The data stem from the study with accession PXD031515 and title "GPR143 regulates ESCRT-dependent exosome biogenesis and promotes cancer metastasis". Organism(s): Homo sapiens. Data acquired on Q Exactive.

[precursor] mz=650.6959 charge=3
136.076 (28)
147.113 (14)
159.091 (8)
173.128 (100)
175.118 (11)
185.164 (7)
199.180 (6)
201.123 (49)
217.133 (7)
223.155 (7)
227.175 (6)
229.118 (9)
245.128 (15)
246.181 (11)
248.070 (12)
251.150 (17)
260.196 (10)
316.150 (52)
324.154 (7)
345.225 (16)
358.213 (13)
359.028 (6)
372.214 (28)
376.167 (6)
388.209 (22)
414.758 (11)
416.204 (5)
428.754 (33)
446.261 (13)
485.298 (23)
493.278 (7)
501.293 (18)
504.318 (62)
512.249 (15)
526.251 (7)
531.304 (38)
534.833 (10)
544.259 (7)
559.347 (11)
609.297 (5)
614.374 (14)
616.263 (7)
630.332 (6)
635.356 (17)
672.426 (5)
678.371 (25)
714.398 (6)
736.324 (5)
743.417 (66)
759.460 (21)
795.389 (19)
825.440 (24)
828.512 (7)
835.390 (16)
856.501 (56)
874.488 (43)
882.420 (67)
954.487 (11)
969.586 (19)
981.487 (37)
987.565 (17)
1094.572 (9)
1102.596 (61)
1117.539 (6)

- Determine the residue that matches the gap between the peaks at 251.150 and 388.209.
  The interval measures 137.059 and matches histidine (H), residue mass 137.059.

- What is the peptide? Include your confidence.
  LHHILEILVSC(+57.02)MPFIK - 99%

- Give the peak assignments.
  * 147.113 = y1
* 199.180 = int(IL-CO)
* 217.133 = int(PF-CO)
* 223.155 = a2
* 227.175 = int(IL)
* 245.128 = int(PF)
* 248.070 = int(SC(+57.02))
* 251.150 = b2
* 260.196 = y2
* 358.213 = int(PFI)
* 372.214 = b6++
* 376.167 = int(MPF)
* 388.209 = b3
* 428.754 = b7++
* 485.298 = b8++
* 493.278 = int(HILE)
* 501.293 = b4
* 504.318 = y4
* 534.833 = b9++
* 614.374 = b5
* 635.356 = y5
* 743.417 = b6
* 795.389 = y6
* 828.512 = a7
* 856.501 = b7
* 882.420 = y7
* 969.586 = b8
* 981.487 = y8
* 1094.572 = y9

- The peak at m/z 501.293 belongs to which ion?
  The peak at m/z 501.293 is b4: the first 4 residues (LHHI), charge 1+.

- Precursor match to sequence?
  Calculated m/z 650.6950 implies an error of +1.4 ppm.